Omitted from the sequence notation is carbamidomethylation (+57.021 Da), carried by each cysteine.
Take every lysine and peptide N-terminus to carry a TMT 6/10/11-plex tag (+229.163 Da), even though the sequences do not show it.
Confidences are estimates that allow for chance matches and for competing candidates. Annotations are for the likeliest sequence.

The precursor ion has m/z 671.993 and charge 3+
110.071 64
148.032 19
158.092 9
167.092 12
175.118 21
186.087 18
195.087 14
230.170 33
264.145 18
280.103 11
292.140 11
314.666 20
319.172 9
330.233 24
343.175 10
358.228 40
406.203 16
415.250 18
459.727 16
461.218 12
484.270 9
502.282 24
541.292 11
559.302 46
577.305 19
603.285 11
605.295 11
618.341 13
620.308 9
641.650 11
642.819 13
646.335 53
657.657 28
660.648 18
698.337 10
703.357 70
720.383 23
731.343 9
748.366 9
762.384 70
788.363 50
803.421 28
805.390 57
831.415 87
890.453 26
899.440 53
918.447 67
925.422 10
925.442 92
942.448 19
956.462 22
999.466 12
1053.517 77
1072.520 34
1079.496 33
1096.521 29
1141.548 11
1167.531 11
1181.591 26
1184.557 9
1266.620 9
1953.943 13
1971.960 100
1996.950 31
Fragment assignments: 175.118: y1, 319.172: y3, 406.203: y4, 620.308: y6, 748.366: y7, 805.390: y8, 942.448: y9, 999.466: y10, 1096.521: y11, 358.228: b1, 415.250: b2, 502.282: b3, 559.302: b4, 646.335: b5, 703.357: b6, 831.415: b7, 918.447: b8, 1072.520: b10, 605.295: b11^2, 158.092: y1-NH3, 603.285: y6-NH3, 731.343: y7-NH3, 788.363: y8-NH3, 925.422: y9-NH3, 1079.496: y11-NH3, 484.270: b3-H2O, 541.292: b4-H2O, 330.233: a1, 618.341: a5, 803.421: a7, 890.453: a8, 167.092: int. GH-CO, 186.087: int. GQ, 195.087: int. GH, 292.140: int. PGH, 110.071: immonium H, 230.170: cleaved tag
Proposed peptide: QGSGSGQSPGHGQR(cit)GSGSR
Estimated confidence: 99%
Molecular formula: C75[13C]4H129N30[15N]O31
Theoretical neutral mass: 2012.9575 Da
Backbone bonds with an ion: 16 of 18
Taxon: Homo sapiens
Measured neutral mass: 2012.957 Da
Residues whose order the peaks leave open: R14-G15, G17-S18

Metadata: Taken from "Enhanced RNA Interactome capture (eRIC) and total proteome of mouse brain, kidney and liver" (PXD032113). The sample derives from Mus musculus. Enzyme: trypsin. Spectra from Orbitrap Fusion Lumos.